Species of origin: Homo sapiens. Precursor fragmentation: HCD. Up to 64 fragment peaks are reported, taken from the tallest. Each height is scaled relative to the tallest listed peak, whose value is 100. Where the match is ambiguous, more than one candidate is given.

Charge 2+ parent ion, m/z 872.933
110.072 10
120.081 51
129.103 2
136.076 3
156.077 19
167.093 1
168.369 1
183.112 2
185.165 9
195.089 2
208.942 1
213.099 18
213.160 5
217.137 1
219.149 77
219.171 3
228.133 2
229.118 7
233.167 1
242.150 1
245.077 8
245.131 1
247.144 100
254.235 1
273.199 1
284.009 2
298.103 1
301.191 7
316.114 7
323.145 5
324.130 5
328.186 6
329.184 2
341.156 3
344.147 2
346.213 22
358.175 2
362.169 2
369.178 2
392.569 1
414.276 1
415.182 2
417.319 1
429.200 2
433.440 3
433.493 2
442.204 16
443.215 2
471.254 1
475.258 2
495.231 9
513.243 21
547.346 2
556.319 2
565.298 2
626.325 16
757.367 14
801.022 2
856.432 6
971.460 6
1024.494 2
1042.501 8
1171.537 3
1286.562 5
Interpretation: VFVLDEADVMIATQGH (99%)
Molecular formula: C77H121N19O25S
Monoisotopic mass: 1743.8502 Da
Explained intensity: 89%
Bonds covered: 14 of 15
Precursor neutral mass: 1743.851 Da
Order not shown by the fragments: V1-F2
What each peak is:
Imm-H 110.072
Imm-F 120.081
y1 156.077
internal-VL-CO 185.165
y2-H2O 195.089
y2 213.099
internal-VL 213.160
internal-MI-CO 217.137
a2 219.149
internal-LD 229.118
internal-DE 245.077
internal-MI 245.131
b2 247.144
internal-DEA-H2O 298.103
internal-DEA 316.114
y3-H2O 323.145
y3-NH3 324.130
internal-VLD 328.186
y3 341.156
b3 346.213
internal-ATQG 358.175
internal-EADV 415.182
internal-LDEA 429.200
y4 442.204
internal-FVLD 475.258
y5-H2O 495.231
y5 513.243
b5-H2O 556.319
y6 626.325
y7 757.367
y8 856.432
y9 971.460
y10-H2O 1024.494
y10 1042.501
y11 1171.537
y12 1286.562